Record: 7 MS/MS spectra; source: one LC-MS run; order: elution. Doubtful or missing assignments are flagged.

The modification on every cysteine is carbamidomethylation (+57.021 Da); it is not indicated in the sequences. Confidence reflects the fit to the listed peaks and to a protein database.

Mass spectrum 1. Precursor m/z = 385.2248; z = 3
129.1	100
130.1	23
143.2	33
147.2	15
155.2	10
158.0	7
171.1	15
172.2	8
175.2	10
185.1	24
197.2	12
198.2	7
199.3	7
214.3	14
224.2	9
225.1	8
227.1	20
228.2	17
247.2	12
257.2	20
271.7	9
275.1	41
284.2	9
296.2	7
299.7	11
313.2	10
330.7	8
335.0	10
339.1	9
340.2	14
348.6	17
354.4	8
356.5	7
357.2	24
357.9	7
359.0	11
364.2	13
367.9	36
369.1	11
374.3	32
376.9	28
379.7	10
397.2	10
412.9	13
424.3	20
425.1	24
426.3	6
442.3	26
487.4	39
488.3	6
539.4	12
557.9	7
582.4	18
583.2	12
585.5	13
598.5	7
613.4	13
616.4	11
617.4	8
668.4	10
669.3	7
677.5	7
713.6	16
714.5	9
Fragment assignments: -
Possible sequences: no reliable match

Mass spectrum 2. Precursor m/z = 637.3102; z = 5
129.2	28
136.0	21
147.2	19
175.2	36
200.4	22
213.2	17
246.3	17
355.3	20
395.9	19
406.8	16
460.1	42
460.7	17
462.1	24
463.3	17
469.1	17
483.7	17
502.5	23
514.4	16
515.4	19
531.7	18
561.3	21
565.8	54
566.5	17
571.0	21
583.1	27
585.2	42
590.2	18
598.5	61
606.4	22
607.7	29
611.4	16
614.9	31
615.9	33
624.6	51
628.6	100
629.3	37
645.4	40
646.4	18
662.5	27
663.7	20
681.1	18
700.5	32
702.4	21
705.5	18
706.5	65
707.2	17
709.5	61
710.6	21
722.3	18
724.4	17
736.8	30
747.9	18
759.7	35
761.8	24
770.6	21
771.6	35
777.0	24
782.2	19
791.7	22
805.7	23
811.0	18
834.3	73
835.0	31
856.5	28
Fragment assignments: -
Possible sequences: no peptide assigned

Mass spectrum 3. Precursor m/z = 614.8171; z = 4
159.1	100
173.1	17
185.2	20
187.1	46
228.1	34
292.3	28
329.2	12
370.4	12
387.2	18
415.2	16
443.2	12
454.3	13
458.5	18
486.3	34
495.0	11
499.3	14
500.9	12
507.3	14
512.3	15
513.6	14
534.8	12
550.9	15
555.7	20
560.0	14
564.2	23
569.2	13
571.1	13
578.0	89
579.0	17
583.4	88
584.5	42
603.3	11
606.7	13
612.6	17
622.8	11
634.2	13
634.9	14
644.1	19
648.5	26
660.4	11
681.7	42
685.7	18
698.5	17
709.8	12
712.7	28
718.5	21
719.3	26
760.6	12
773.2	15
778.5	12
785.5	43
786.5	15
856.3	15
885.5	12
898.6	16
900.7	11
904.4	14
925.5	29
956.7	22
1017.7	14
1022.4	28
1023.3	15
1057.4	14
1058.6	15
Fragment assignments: 159.1 (a2) | 187.1 (b2) | 499.3 (y4) | 578.0 (y11^2) | 634.2 (y12^2) | 681.7 (y19^3) | 885.5 (y8 or y16^2) | 900.7 (b17^2) | 1057.4 (y10)
Possible sequences:
#1 SVVQTGDM(+15.99)KLNLPTALDSAHQSK - 90%
Intensity explained: 24%
Cleavages seen: 7 of 22

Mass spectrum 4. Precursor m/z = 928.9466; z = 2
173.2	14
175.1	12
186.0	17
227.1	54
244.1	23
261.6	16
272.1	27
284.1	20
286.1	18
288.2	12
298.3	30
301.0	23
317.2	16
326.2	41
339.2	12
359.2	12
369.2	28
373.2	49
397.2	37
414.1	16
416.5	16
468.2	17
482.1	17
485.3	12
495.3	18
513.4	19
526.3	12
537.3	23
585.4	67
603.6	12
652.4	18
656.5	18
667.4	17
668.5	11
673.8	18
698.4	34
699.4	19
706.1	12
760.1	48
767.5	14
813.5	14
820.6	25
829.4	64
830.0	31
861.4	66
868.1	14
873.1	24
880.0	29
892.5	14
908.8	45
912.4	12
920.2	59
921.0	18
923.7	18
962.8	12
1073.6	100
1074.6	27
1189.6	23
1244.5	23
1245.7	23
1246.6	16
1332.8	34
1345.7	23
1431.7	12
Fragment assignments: -
Possible sequences: unassigned

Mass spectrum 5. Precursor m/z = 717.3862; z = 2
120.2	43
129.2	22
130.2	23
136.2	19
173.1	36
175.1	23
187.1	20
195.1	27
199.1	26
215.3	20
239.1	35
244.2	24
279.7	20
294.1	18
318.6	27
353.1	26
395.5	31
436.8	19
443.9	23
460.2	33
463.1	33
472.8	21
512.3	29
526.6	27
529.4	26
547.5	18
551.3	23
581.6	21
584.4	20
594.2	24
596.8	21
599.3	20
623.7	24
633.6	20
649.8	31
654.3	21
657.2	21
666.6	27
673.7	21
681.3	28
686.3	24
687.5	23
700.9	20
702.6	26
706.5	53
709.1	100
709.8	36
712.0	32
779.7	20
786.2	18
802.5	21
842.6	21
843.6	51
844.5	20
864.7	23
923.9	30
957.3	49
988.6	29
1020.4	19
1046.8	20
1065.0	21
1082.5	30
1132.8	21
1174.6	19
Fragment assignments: -
Possible sequences: unassigned

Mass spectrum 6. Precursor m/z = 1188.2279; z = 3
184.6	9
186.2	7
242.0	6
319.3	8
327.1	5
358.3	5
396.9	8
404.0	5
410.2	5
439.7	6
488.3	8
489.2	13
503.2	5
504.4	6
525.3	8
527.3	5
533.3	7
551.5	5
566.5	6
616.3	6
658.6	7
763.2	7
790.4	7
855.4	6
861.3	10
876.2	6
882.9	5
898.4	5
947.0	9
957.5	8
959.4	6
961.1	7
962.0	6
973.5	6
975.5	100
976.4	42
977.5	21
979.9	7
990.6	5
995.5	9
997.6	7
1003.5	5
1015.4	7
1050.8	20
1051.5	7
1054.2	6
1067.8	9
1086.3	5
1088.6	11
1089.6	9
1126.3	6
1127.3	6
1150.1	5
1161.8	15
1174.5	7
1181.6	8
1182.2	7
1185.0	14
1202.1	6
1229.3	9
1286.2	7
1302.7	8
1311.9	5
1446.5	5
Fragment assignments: -
Possible sequences: unassigned

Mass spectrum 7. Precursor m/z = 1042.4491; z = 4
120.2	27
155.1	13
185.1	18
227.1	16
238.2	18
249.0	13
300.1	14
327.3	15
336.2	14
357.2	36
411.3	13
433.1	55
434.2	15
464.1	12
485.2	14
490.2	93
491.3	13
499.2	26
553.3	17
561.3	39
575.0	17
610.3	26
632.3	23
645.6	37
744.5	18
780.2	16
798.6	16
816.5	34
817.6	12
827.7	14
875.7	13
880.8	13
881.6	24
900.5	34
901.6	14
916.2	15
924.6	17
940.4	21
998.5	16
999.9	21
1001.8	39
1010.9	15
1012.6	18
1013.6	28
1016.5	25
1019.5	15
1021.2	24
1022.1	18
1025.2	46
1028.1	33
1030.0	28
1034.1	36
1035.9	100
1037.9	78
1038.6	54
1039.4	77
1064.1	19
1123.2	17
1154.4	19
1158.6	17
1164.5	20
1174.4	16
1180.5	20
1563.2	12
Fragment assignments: 120.2 (imm F) | 185.1 (b2-H2O) | 249.0 (y2) | 336.2 (y3) | 433.1 (y4) | 434.2 (y4 isotope) | 490.2 (y5) | 491.3 (y5 isotope) | 499.2 (b10^2) | 561.3 (y6) | 610.3 (b6-H2O) | 632.3 (y7) | 645.6 (b12^2) | 816.5 (y9) | 817.6 (y9 isotope) | 881.6 (b17^2) | 900.5 (b9) | 901.6 (b9 isotope) | 1030.0 (b20-H2O^2) | 1037.9 (precursor-H2O^4) | 1039.4 (b20^2) | 1123.2 (b21-H2O^2) | 1563.2 (b29^2)
Possible sequences:
#1 AMGRPDSANPYEAGSQESLDWLEGFTADEPEPSAAGPSDD - 90%
Intensity explained: 44%
Cleavages seen: 13 of 39

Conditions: Species: Methylorubrum extorquens PA1. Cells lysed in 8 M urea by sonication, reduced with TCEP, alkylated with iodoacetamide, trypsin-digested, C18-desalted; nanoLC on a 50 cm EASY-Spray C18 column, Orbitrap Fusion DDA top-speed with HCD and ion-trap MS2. Sample conditions: strain: PA1; material: bacterial cells; setting: in planta (Arabidopsis thaliana phyllosphere). The digestion used trypsin. MS instrument: Orbitrap Fusion | fragmentation: HCD. Fragment masses are of low resolution, good to about 0.5 m/z.